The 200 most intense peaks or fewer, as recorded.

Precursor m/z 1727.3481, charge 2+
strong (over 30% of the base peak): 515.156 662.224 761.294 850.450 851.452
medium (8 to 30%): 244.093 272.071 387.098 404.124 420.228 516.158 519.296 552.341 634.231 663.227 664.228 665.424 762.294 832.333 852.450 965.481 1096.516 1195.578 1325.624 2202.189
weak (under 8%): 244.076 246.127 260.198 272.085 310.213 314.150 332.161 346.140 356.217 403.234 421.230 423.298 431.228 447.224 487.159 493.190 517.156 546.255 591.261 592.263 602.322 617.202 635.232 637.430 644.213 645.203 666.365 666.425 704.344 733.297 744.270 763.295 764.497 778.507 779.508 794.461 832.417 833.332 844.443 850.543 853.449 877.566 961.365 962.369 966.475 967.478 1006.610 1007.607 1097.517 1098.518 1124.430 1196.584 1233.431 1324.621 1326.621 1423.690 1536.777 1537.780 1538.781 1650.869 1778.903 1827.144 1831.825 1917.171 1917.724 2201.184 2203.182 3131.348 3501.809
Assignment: [-17.0265]-QC[+57.0215]DQFVAEYEPVLIEILVEVMDPSFVC[+57.0215]LK - near certain, 99%
Mods: cyclisation to pyroglutamate on the N-terminus, carbamidomethylation on C2 and carbamidomethylation on C27
Molecular formula: C157H241N33O48S3
Monoisotopic mass: 3452.6594 Da
Share of listed intensity explained: 89%
Backbone bonds with an ion: 21 of 28
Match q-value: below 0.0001
Source protein: Prosaposin (PSAP, P07602)
Neutral mass: 3452.682 Da
Order not fixed by the main ion series: Q1-C2, P11-I14, E15-I16, P23-S24, L28-K29
Fragment assignments: 662.224 b5; 850.450 y7; 515.156 b4; 851.452 y7 13C; 761.294 b6; 663.227 b5 13C; 420.228 y3; 404.124 int C[+57.0215]DQ; 634.231 a5; 552.341 int PVLIE; 832.333 b7; 762.294 b6 13C; 965.481 y8; 272.071 b2; 387.098 b3; 519.296 y4; 1096.516 y9; 665.424 int PVLIEI; 852.450 y7 13C2; 516.158 b4 13C; 244.093 int DQ; 664.228 b5 13C2; 2202.189 y19 13C; 1325.624 y11 13C; 1195.578 y10; 1324.621 y11; 310.213 int PVL; 733.297 a6; 961.365 b8; 487.159 a4; 1423.690 y12; 2201.184 y19; 763.295 b6 13C2; 244.076 a2; 1536.777 y13; 666.365 y5; 1097.517 y9 13C; 431.228 int PSFV; 666.425 int PVLIEI 13C; 833.332 b7 13C; 591.261 int PSFVC[+57.0215]; 644.213 b5-H2O; 704.344 int PSFVC[+57.0215]L; 2203.182 y19 13C2; 1537.780 y13 13C; 421.230 y3 13C; 645.203 b5-NH3; 356.217 int LIE; 744.270 b6-NH3; 260.198 y2; 962.369 b8 13C; 332.161 int PSF; 1778.903 y15; 635.232 a5 13C; 423.298 int PVLI; 1196.584 y10 13C; 853.449 y7 13C3; 517.156 b4 13C2; 493.190 int AEYE; 1326.621 y11 13C2; 314.150 int PSF-H2O; 1098.518 y9 13C2; 1124.430 b9; 447.224 int FVAE; 1538.781 y13 13C2

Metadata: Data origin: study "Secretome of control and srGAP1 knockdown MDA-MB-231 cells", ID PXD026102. Sample: Homo sapiens. Conditions of this sample: strain: MDA-MB-231; material: conditioned medium (secretome); health: breast cancer; time: 48 h conditioning. Digestion protease: trypsin. Run on Q Exactive HF.